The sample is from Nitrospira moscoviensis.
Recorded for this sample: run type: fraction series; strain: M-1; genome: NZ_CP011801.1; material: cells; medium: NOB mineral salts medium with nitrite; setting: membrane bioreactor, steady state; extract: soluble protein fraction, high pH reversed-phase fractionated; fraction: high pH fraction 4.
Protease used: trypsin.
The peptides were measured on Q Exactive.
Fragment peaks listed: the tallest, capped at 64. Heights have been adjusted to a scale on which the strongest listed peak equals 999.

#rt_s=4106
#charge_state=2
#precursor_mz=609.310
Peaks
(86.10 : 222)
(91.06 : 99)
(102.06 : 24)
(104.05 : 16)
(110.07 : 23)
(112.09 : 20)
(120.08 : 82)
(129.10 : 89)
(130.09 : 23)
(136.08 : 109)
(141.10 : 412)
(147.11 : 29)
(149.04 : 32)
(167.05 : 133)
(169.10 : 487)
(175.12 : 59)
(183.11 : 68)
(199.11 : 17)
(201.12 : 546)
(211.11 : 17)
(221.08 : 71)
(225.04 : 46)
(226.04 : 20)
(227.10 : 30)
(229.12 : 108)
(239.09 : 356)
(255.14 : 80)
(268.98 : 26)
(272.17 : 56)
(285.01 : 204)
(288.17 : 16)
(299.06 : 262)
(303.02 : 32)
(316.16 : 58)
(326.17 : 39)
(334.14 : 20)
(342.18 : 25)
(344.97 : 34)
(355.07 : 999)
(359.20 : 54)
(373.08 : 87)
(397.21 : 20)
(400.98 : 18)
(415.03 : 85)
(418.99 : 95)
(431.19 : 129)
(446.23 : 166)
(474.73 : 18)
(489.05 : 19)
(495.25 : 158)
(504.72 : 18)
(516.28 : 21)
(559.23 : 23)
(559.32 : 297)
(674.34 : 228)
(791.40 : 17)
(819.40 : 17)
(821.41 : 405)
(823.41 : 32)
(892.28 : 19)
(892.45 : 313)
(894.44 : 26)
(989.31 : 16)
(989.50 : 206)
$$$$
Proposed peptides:
#1 DLPAFDLSSPR - 99%
Elemental formula: C54H84N14O18 | Calculated mass: 1216.6088 Da | Explained intensity: 56% | Backbone bonds with an ion: 9 of 10 | Protein: dTDP-4-dehydrorhamnose reductase (rfbD, A0A0K2GG00) | Position in protein: 29-39 | Taxon: Nitrospira moscoviensis | Neutral mass: 1216.605 Da | Order not fixed by the main ion series: D1-L2
Ions assigned: {"175.12": "y1", "272.17": "y2", "359.20": "y3", "446.23": "y4", "559.32": "y5", "674.34": "y6", "821.41": "y7", "892.45": "y8", "989.50": "y9", "495.25": "y9^2", "229.12": "b2", "326.17": "b3", "397.21": "b4", "255.14": "y2-NH3", "342.18": "y3-NH3", "211.11": "b2-H2O", "201.12": "a2", "141.10": "PA-CO internal", "169.10": "PA internal", "316.16": "PAF internal", "334.14": "AFD internal", "431.19": "PAFD internal", "86.10": "imm(L/I)", "112.09": "imm(R-NH3)", "120.08": "imm(F)"}